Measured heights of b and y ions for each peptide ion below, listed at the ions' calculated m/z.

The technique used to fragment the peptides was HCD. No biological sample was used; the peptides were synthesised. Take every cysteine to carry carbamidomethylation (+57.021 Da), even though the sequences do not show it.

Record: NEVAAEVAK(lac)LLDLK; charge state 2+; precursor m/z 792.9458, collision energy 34
147.113 15 y1
244.093 100 b2
260.197 18 y2
343.161 66 b3
375.224 22 y3
414.198 16 b4
485.235 6 b5
488.308 16 y4
601.392 24 y5
614.278 6 b6
713.346 3 b7
801.508 18 y6
872.545 35 y7
971.614 30 y8
1100.656 28 y9
1171.693 37 y10
1242.730 61 y11
1341.799 22 y12

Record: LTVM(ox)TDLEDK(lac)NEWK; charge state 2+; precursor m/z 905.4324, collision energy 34
147.113 100 y1
215.139 28 b2
314.207 16 b3
333.192 22 y2
461.243 9 b4
462.235 19 y3
576.278 16 y4
677.317 8 b6
776.394 21 y5
891.421 24 y6
1020.463 26 y7
1034.471 8 b9
1133.547 18 y8
1248.574 34 y9
1349.622 54 y10
1496.657 16 y11

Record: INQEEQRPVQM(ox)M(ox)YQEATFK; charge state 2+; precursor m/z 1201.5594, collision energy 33
147.113 54 y1
294.181 78 y2
356.193 22 b3
395.229 90 y3
466.266 73 y4
595.309 33 y5
723.367 26 y6
898.438 100 b7
1033.466 29 y8
1094.559 72 b9
1222.617 65 b10

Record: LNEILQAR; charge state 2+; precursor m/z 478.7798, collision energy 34
175.119 17 y1
228.134 32 b2
244.153 1 y4 2+
246.156 10 y2
300.695 1 y5 2+
357.177 21 b3
365.216 3 y6 2+
374.215 24 y3
470.261 7 b4
487.299 100 y4
583.345 2 b5
600.383 52 y5
711.404 8 b6
729.425 74 y6
843.468 44 y7

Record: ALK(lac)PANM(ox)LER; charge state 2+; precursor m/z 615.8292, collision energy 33
175.119 19 y1
185.128 9 b2
304.162 1 y2
385.245 29 b3
417.246 2 y3
423.711 17 y7 2+
482.297 4 b4
523.769 15 y8 2+
564.281 1 y4
678.324 5 y5
749.361 7 y6
846.414 100 y7
1046.530 7 y8

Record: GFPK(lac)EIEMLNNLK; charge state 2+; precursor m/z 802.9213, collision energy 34
147.113 23 y1
205.097 7 b2
260.197 14 y2
302.150 2 b3
374.240 16 y3
488.283 30 y4
502.266 2 b4
601.367 21 y5
616.305 2 b10 2+
631.309 4 b5
652.350 5 y10 2+
700.876 100 y11 2+
732.407 26 y6
774.411 13 y12 2+
861.450 42 y7
974.534 52 y8
1103.577 72 y9
1303.693 28 y10
1400.745 27 y11

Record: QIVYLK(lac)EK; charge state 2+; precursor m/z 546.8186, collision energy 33
147.113 18 y1
242.150 3 b2
276.155 17 y2
341.218 36 b3
376.713 3 y5 2+
476.271 75 y3
504.282 4 b4
589.356 64 y4
752.419 100 y5

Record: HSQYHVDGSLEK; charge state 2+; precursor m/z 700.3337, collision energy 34
147.113 100 y1
225.098 98 b2
276.155 33 y2
353.157 20 b3
376.677 5 b6 2+
389.239 6 y3
434.191 4 b7 2+
476.271 6 y4
506.218 14 b9 2+
516.220 30 b4
533.293 40 y5
627.281 7 b11 2+
648.320 42 y6
653.279 22 b5
747.388 25 y7
752.347 8 b6
867.374 13 b7
884.447 23 y8
1047.510 10 y9
1262.601 6 y11

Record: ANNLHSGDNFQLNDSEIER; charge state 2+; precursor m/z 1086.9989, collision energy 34
175.119 69 y1
186.087 38 b2
300.130 49 b3
413.214 15 b4
417.246 20 y3
550.273 32 b5
633.320 82 y5
637.305 16 b6
748.347 12 y6
862.390 36 y7
880.895 46 y15 2+
975.474 40 y8
1070.465 15 b10
1103.533 20 y9
1250.601 15 y10
1364.644 56 y11
1479.671 11 y12
1536.693 62 y13
1623.724 100 y14
1760.783 23 y15

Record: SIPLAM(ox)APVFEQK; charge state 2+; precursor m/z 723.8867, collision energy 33
147.113 100 y1
201.123 46 b2
275.171 37 y2
298.176 25 b3
404.214 20 y3
551.282 38 y4
623.829 11 y11 2+
629.333 9 b6
747.404 91 y6
818.441 46 y7
1036.513 25 y9

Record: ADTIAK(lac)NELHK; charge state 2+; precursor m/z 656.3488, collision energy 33
147.113 11 y1
187.071 14 b2
284.172 24 y2
288.119 47 b3
397.256 9 y3
401.203 6 b4
420.732 2 y6 2+
456.251 12 y7 2+
458.225 2 b8 2+
472.240 2 b5
512.793 7 y8 2+
526.298 6 y4
563.317 5 y9 2+
620.830 2 y10 2+
640.341 22 y5
840.457 38 y6
911.495 100 y7
915.442 3 b8
1024.579 16 y8
1125.626 7 y9
1165.585 1 b10
1240.653 1 y10